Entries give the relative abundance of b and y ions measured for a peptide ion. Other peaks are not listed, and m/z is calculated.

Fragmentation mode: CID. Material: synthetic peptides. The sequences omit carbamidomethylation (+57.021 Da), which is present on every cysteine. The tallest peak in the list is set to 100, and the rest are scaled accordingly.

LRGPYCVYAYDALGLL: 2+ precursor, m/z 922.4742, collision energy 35
327.214;1 = b3
415.292;3 = y4
424.267;1 = b4
486.329;3 = y5
587.330;5 = b5
601.356;4 = y6
622.300;2 = b10^2+
679.814;2 = b11^2+
715.332;18 = b12^2+
747.361;4 = b6
764.419;8 = y7
771.874;27 = b13^2+
800.385;71 = b14^2+
835.456;12 = y8
846.429;13 = b7
856.927;100 = b15^2+
865.932;6 = y15^2+
998.519;6 = y9
1009.492;13 = b8
1080.530;14 = b9
1243.593;16 = b10
1257.618;1 = y11
1358.620;7 = b11
1429.657;10 = b12
1542.741;6 = b13
1574.756;2 = y14
1599.762;3 = b14

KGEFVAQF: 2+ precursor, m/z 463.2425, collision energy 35
166.086;51 = y1
294.145;22 = y2
315.166;3 = b3
316.674;5 = b6^2+
365.182;33 = y3
380.703;23 = b7^2+
561.303;41 = b5
611.319;4 = y5
632.340;24 = b6
760.399;100 = b7

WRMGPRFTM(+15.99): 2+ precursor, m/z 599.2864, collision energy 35
267.101;9 = y2
343.188;64 = b2
392.705;73 = b6^2+
414.169;14 = y3
466.240;36 = b7^2+
474.228;18 = b3
506.247;14 = y8^2+
516.763;100 = b8^2+
531.250;41 = b4
570.270;27 = y4
667.323;14 = y5
724.345;32 = y6
784.404;9 = b6
855.385;86 = y7
1032.520;23 = b8

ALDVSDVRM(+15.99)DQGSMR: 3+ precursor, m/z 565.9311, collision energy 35
185.128;3 = b2
300.155;5 = b3
399.224;3 = b4
486.256;2 = b5
498.721;3 = y8^2+
548.255;8 = y9^2+
605.769;7 = y10^2+
649.285;18 = y11^2+
698.819;8 = y12^2+
756.333;100 = y13^2+

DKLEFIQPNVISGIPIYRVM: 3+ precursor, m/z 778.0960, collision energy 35
249.127;2 = y2
357.213;4 = b3
373.708;12 = b6^2+
389.718;100 = y6^2+
405.228;10 = y3
437.737;2 = b7^2+
446.260;2 = y7^2+
486.256;7 = b4
518.286;8 = y9^2+
543.285;1 = b9^2+
568.291;43 = y4
574.828;7 = y10^2+
592.819;22 = b10^2+
624.363;1 = y11^2+
633.324;16 = b5
649.361;30 = b11^2+
681.375;43 = y5
692.877;13 = b12^2+
721.388;84 = b13^2+
729.911;51 = y13^2+
746.408;86 = b6
793.940;11 = y14^2+
826.456;6 = b15^2+
850.482;2 = y15^2+
874.467;51 = b7
882.998;12 = b16^2+
891.512;16 = y7
924.016;17 = y16^2+
948.534;22 = y8
964.530;11 = b17^2+
971.520;1 = b8
1035.566;29 = y9
1042.581;31 = b18^2+
1045.079;11 = y18^2+
1085.563;2 = b9
1092.115;33 = b19^2+
1148.650;7 = y10
1184.631;8 = b10
1297.715;6 = b11
1441.769;6 = b13
1554.853;24 = b14

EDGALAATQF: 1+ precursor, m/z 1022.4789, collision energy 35
373.135;1 = b4
395.193;4 = y3
466.230;6 = y4
486.219;3 = b5
537.267;14 = y5
557.257;17 = b6
628.294;34 = b7
650.351;10 = y6
721.388;2 = y7
729.341;29 = b8
778.409;8 = y8
857.400;100 = b9
893.436;1 = y9

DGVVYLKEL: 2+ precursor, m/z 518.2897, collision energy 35
173.056;2 = b2
261.145;9 = y2
272.124;65 = b3
371.193;41 = b4
382.731;3 = y6^2+
389.239;23 = y3
432.265;5 = y7^2+
452.742;30 = b8^2+
460.776;3 = y8^2+
502.324;26 = y4
534.256;12 = b5
647.340;28 = b6
665.387;84 = y5
764.455;100 = y6
775.435;16 = b7
863.524;2 = y7
904.477;35 = b8

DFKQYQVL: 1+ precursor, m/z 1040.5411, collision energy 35
391.198;5 = b3
519.256;28 = b4
650.351;4 = y5
682.320;17 = b5
778.446;18 = y6
810.378;25 = b6
909.446;100 = b7
925.514;32 = y7

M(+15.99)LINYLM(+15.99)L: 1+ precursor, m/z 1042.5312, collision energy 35
374.211;14 = b3
392.221;7 = y3
488.254;11 = b4
555.285;15 = y4
651.317;60 = b5
669.328;32 = y5
764.401;78 = b6
782.412;27 = y6
895.496;4 = y7
911.437;100 = b7

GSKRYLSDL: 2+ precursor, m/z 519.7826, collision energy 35
247.129;4 = y2
334.161;3 = y3
353.206;3 = b6^2+
396.722;6 = b7^2+
429.257;3 = b4
447.756;6 = y7^2+
454.235;100 = b8^2+
491.272;3 = y8^2+
592.320;2 = b5
610.308;1 = y5
705.404;16 = b6
766.409;4 = y6
792.436;4 = b7
907.463;3 = b8

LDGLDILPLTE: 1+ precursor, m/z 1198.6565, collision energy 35
399.224;6 = b4
459.245;43 = y4
514.251;10 = b5
572.329;30 = y5
627.335;36 = b6
685.413;4 = y6
740.419;100 = b7
800.440;2 = y7
837.472;12 = b8
950.556;33 = b9
970.546;7 = y9
1051.603;46 = b10
1085.573;1 = y10